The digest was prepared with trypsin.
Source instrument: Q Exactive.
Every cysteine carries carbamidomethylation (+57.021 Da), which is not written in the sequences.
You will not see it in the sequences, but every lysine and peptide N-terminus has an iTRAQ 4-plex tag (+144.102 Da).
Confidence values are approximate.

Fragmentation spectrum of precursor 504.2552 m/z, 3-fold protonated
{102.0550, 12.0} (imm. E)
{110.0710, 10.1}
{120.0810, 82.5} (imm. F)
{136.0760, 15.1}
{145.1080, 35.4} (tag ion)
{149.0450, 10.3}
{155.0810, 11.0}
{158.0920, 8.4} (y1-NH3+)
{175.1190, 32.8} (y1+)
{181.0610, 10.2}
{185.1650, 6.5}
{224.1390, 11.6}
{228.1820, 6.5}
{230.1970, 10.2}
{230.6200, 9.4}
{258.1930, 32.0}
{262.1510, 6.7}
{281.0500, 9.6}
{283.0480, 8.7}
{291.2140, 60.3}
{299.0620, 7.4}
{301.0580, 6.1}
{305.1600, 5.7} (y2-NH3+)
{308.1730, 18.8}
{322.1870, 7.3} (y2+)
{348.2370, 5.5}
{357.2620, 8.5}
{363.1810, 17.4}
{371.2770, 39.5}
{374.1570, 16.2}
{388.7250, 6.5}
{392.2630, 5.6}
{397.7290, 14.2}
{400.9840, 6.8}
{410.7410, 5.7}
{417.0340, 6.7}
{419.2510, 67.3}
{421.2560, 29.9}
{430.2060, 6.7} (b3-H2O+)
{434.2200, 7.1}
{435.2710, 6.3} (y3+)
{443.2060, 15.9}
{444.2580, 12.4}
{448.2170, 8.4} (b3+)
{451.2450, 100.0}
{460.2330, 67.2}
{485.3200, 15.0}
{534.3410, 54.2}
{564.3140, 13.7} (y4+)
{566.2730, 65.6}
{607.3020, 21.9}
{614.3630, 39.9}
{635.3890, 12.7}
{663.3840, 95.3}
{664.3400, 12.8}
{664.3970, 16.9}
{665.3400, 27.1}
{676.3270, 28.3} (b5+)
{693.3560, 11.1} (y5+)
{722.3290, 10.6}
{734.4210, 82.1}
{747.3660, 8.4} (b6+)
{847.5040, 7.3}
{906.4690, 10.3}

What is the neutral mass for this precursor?
1509.744 Da, where the mass equals 3 times (m/z − 1.00728).

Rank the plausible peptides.
DSTLDAAEEIFR
Posterior probability: 0.99

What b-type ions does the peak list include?
b3, b5 and b6.

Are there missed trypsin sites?
It has none.

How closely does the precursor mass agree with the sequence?
The calculated value is m/z 504.2550, and the resulting error is +0.3 ppm.